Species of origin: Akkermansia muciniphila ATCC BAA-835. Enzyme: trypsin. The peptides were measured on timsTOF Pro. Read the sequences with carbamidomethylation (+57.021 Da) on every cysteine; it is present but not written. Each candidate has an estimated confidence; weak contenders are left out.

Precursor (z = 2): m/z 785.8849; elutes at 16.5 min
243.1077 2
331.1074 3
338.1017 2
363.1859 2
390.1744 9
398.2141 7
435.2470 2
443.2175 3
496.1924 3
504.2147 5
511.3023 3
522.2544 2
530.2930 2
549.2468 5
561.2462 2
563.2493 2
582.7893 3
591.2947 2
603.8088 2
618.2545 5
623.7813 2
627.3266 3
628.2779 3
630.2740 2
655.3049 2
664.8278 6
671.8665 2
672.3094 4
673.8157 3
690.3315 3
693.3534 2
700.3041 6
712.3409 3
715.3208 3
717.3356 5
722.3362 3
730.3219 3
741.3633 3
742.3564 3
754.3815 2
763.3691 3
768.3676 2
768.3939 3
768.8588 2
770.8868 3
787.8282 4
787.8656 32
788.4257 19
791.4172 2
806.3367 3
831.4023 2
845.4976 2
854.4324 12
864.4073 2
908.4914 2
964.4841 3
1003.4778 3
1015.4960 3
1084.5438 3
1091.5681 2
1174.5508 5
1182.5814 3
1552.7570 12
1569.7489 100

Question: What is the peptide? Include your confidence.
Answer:
  GANFNNVLDDIHNK, very strong, 99%

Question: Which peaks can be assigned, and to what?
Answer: b3+ 243.11, b4+ 390.17, y3+ 398.21, b5+ 504.21, y4+ 511.30, y10-NH3++ 582.79, y10++ 591.29, b6+ 618.25, y11++ 664.83, b7-NH3+ 700.30, b7+ 717.34, y6+ 741.36, y7+ 854.43